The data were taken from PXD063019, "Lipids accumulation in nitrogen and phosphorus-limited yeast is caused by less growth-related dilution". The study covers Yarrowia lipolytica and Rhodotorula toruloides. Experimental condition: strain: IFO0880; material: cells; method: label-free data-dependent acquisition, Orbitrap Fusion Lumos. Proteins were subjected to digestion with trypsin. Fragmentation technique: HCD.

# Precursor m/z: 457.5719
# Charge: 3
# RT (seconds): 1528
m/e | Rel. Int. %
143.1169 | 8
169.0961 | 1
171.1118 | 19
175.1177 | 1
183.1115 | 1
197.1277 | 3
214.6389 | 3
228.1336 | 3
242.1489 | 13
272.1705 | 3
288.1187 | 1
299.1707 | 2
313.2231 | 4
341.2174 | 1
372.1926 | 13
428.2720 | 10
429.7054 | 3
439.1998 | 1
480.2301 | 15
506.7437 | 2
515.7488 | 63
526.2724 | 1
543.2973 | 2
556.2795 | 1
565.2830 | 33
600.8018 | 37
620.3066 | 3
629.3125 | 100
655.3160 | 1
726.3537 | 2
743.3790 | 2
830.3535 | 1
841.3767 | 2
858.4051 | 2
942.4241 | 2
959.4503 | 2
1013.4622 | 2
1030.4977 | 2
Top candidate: LGAVATDAEDRPR
Chance of being right: 0.99
Modified residues: none | Chemical formula: C56H95N19O21 | Mass error: -0.8 ppm | Intensity explained: 98% | Order not shown by the fragments: A8-E9
Peak identities: y1 175.1177, y2 272.1705, y3 428.2720, y3++ 214.6389, y4 543.2973, y6 743.3790, y6++ 372.1926, y7 858.4051, y7++ 429.7054, y8 959.4503, y8++ 480.2301, y9 1030.4977, y9++ 515.7488, y10++ 565.2830, y11++ 600.8018, y12++ 629.3125, b2 171.1118, b3 242.1489, b4 341.2174, y4-NH3 526.2724, y5-NH3 655.3160, y6-NH3 726.3537, y7-NH3 841.3767, y8-NH3 942.4241, y9-NH3 1013.4622, y9-H2O++ 506.7437, y10-H2O++ 556.2795, y12-H2O++ 620.3066, a2 143.1169, a4 313.2231, internal GAV 228.1336, internal ATD 288.1187, internal GAVA 299.1707